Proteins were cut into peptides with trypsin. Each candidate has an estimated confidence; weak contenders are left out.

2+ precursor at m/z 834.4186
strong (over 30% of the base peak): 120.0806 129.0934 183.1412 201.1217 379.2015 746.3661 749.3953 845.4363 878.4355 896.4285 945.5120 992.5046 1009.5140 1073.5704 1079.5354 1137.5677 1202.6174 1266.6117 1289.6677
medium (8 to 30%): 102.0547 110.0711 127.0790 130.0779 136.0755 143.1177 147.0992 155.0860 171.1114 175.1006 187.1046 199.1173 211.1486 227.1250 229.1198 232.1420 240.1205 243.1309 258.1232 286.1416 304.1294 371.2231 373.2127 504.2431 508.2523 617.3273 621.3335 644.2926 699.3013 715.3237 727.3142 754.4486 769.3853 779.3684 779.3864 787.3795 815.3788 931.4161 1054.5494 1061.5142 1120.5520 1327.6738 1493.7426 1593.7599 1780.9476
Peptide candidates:
1. SSFGPLSFVELNNEK, 99%
PTMs: none
Formula: C75H114N18O25
Calculated monoisotopic mass: 1666.8203 Da
Precursor error: +1.4 ppm
Intensity explained: 31%
Backbone bonds with an ion: 8 of 14
Neutral mass: 1666.823 Da
Cleavage: one end was not made by the enzyme
Matched peaks:
102.0547 → immonium E
120.0806 → immonium F
304.1294 → b3-H2O
504.2431 → y4
617.3273 → y5
746.3661 → y6
845.4363 → y7
992.5046 → y8
1061.5142 → y9-H2O
1079.5354 → y9
1289.6677 → y11
1493.7426 → y13